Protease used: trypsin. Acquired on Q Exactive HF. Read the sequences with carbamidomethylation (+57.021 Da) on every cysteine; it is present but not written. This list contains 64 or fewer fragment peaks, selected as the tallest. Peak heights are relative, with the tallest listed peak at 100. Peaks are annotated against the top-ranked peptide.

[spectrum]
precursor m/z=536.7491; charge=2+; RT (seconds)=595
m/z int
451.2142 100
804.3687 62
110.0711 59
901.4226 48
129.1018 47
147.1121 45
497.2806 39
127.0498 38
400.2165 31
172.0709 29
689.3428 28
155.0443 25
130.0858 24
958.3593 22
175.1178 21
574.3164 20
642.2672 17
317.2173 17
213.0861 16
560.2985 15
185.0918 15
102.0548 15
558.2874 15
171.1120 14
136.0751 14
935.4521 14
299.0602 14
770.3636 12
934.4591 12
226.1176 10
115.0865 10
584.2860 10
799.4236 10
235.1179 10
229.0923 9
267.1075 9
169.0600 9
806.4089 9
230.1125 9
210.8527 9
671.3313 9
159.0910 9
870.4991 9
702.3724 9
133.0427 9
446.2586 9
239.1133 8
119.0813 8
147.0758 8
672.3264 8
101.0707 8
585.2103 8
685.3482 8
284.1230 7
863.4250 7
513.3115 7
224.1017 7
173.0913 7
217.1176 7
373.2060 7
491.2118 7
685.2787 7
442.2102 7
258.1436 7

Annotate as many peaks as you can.
y1 = 147.1121 | y3 = 317.2173 | y4 = 446.2586 | y5 = 560.2985 | y6 = 689.3428 | y7 = 804.3687 | y8 = 901.4226 | y8^2 = 451.2142 | b2 = 172.0709 | y1-H2O = 129.1018 | y1-NH3 = 130.0858 | y6-H2O = 671.3313 | y8-H2O^2 = 442.2102 | b2-NH3 = 155.0443 | int. PDENE = 585.2103 | immonium E = 102.0548

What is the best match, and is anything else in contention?
1. GNPDENEGIK, probability 99%

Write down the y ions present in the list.
y1, y3, y4, y5, y6, y7 and y8.

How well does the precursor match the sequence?
Taking 536.7489 as the calculated m/z, the error equals +0.4 ppm.

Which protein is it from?
Metalloendopeptidase (LOC116298933, A0A6P8I607, Actinia tenebrosa), residues 17 to 26.

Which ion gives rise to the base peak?
That peak, m/z 451.2142, is y8^2: the last 8 residues (PDENEGIK), charge 2+.